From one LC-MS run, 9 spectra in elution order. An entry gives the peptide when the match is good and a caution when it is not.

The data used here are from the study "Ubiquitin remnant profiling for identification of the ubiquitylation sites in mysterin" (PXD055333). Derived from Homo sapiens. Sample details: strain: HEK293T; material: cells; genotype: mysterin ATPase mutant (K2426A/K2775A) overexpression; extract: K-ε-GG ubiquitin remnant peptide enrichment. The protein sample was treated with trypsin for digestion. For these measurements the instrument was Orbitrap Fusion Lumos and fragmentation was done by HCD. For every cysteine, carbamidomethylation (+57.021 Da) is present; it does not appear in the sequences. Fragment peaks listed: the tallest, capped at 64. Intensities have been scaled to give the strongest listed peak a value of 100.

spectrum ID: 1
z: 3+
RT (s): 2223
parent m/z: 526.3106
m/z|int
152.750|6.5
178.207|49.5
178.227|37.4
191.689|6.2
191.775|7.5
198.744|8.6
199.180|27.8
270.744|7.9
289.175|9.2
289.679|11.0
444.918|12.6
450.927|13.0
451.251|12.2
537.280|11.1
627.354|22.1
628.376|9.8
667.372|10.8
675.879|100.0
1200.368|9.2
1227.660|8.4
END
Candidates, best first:
* LLPPKNPATK(+114.04)QQK	25%
* LLPPK(+114.04)NPATKQQK	25%
* LLPPKNPATKQQK(+114.04)	10%
Ions assigned, taking the likeliest candidate:
ion	m/z
a2	199.180
y10^2	627.354
y11-17^2	667.372
y11^2	675.879

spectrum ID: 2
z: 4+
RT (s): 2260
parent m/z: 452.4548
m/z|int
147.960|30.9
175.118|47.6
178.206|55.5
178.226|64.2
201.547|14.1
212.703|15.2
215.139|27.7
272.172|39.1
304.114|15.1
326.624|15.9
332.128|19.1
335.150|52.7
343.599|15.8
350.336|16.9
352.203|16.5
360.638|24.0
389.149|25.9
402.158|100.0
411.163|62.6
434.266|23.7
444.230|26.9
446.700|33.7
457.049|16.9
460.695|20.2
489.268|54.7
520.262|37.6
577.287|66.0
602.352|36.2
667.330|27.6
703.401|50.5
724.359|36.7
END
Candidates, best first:
* HDGSHEGTVYFK(+114.04)CR	99%
Modifications: a diglycine remnant of ubiquitin on K12
Matched intensity: 39%
Ions assigned:
ion	m/z
y1	175.118
b6^2	332.128
y2	335.150
b7^2	360.638
b8-18^2	402.158
b8^2	411.163
b9^2	460.695
y3	577.287
y4	724.359

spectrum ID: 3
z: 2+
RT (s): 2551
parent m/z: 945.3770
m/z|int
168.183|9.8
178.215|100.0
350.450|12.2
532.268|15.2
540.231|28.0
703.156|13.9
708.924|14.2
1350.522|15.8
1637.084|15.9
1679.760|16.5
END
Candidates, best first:
* SMGSQEDDSGNK(+114.04)PSSYS	60%
Ions assigned:
ion	m/z
y5	540.231
b12	1350.522

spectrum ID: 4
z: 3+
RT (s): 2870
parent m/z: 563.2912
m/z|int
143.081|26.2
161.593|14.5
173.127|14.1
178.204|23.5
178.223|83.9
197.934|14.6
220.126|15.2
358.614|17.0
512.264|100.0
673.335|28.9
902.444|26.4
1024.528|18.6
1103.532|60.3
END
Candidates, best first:
* AASLK(+114.04)SNYNLPMHK	90%
Modifications: a diglycine remnant of ubiquitin on K5
Matched intensity: 55%
Ions assigned:
ion	m/z
b2	143.081
y4	512.264
y10^2	673.335
y7	902.444
y9	1103.532

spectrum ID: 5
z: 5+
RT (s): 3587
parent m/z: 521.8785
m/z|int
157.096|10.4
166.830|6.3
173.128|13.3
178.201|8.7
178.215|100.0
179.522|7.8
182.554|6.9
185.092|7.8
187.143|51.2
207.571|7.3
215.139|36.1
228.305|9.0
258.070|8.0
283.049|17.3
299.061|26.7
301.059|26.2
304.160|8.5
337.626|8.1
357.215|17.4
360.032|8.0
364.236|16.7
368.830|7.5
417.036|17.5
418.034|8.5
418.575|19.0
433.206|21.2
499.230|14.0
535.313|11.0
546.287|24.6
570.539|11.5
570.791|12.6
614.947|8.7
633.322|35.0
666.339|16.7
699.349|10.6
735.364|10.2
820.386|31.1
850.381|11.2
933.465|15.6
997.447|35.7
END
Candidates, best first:
* TLIPSPPPRPK(+114.04)NPVFDDEEKSK	60%
Ions assigned:
ion	m/z
a2	187.143
b2	215.139
y8^2	499.230
y16^3	666.339
y6	735.364
y7	850.381
y8	997.447

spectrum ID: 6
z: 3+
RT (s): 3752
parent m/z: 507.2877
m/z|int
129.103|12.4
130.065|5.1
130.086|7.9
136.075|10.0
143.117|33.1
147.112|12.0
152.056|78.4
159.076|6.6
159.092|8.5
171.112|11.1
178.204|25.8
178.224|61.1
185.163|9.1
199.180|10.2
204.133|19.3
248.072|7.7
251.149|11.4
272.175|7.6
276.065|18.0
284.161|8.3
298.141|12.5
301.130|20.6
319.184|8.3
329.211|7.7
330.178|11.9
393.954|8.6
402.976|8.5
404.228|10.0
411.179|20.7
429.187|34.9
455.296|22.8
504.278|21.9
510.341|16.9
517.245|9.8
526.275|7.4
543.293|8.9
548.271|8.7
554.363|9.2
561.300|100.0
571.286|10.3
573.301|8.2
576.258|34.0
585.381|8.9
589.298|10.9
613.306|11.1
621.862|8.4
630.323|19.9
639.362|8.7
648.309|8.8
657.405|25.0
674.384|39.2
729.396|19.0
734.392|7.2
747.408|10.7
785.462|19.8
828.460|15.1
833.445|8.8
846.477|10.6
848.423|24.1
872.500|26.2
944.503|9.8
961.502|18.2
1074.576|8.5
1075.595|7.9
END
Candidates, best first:
* EYK(+114.04)LVVLGSGGVGK	90%
Modifications: a diglycine remnant of ubiquitin on K3
Matched intensity: 32%
Ions assigned:
ion	m/z
y1-18	129.103
y1-17	130.086
Y immonium	136.075
y1	147.112
y2	204.133
K(+114.04)LV internal	455.296
y6	504.278
b3-18	517.245
y7-18	543.293
K(+114.04)LVV internal	554.363
y7	561.300
b4-18	630.323
y8	674.384
b5-18	729.396
b5	747.408
b6-18	828.460
b6	846.477
Likely interfering peptide: HYQFASGAFLHIK (3+), giving b2 301.130, b3 429.187, y4 510.341, b4 576.258, y5 657.405, y8 872.500

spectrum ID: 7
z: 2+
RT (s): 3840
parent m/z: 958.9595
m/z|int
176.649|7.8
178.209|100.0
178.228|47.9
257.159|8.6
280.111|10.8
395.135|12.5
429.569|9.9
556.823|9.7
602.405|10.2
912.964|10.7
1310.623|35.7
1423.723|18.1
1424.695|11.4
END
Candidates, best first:
* CFSVLGFCK(+114.04)SSQVQR	60%
Ions assigned:
ion	m/z
a2	280.111
b3	395.135
y10	1310.623
y11	1423.723

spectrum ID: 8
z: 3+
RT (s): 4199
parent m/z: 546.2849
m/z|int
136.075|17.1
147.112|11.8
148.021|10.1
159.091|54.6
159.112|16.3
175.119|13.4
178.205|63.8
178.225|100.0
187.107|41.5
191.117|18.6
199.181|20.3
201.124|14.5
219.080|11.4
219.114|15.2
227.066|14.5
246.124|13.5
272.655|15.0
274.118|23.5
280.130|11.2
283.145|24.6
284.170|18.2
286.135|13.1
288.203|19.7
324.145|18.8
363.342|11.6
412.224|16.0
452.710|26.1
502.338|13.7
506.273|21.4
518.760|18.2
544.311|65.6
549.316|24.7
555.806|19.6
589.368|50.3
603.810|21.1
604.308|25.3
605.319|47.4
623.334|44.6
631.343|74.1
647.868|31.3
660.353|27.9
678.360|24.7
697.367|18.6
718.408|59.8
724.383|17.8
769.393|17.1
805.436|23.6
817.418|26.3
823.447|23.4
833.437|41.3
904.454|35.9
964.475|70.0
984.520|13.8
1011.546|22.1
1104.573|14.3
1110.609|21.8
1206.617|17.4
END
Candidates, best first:
* VSMLK(+114.04)MDESTLLR	99%
Modifications: a diglycine remnant of ubiquitin on K5
Matched intensity: 28%
Ions assigned:
ion	m/z
a2	159.112
y1	175.119
b2	187.107
y2	288.203
y4	502.338
y5	589.368
y9^2	603.810
y9^2+i	604.308
y10^2	660.353
y6	718.408
y12^2	769.393
y7	833.437
y8	964.475
y9	1206.617

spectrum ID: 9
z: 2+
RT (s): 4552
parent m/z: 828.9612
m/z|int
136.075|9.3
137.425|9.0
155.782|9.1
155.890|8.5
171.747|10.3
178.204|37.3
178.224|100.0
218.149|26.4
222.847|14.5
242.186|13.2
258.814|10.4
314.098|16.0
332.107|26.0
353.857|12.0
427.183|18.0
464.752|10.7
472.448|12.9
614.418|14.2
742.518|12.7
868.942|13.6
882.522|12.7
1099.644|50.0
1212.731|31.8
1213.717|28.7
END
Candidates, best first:
* EDSILDQK(+114.04)VALLKA	90%
Modifications: a diglycine remnant of ubiquitin on K8
Matched intensity: 36%
Ions assigned:
ion	m/z
y2	218.149
b3-18	314.098
b3	332.107
b4-18	427.183
y6	614.418
y9	1099.644
y10	1212.731